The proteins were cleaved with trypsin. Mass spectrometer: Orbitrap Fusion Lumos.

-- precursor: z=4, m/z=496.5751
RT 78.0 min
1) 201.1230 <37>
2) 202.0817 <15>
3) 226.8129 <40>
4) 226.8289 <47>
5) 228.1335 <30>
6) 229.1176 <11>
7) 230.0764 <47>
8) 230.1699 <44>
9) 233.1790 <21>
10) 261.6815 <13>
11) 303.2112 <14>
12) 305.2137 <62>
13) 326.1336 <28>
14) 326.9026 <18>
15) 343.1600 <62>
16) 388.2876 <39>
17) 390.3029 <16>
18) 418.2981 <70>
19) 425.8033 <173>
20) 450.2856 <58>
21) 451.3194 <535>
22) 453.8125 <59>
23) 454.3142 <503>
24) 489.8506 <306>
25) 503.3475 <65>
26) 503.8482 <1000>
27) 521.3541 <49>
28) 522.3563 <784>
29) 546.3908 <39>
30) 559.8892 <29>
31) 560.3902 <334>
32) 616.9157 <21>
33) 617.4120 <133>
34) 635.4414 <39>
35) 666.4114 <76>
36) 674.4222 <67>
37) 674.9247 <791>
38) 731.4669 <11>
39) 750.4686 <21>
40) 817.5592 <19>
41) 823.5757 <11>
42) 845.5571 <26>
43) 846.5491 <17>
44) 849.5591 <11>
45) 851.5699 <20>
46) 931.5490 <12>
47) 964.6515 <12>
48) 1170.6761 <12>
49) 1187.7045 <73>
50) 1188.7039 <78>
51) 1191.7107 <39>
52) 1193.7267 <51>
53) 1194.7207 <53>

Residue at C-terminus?
K, that is, lysine.

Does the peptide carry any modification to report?
Yes. Present: a TMTpro tag on the N-terminus, a TMTpro tag on K2 and a TMTpro tag on K10.

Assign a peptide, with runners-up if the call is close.
1) [TMTpro]-LK[TMTpro]GVLNDLAK[TMTpro]: 0.99

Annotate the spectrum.
451.3194,y1
522.3563,y2
261.6815,y2++
635.4414,y3
750.4686,y4
418.2981,b1
425.8033,b2++
454.3142,b3++
503.8482,b4++
560.3902,b5++
617.4120,b6++
674.9247,b7++
731.4669,b8++
666.4114,b7-NH3++
390.3029,a1
201.1230,int DL-CO
202.0817,int ND-CO
228.1335,int LN
229.1176,int DL
230.0764,int ND
343.1600,int LND
305.2137,tag ion

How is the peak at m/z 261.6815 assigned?
m/z 261.6815 represents y2++, namely the last 2 residues (AK), charge 2+.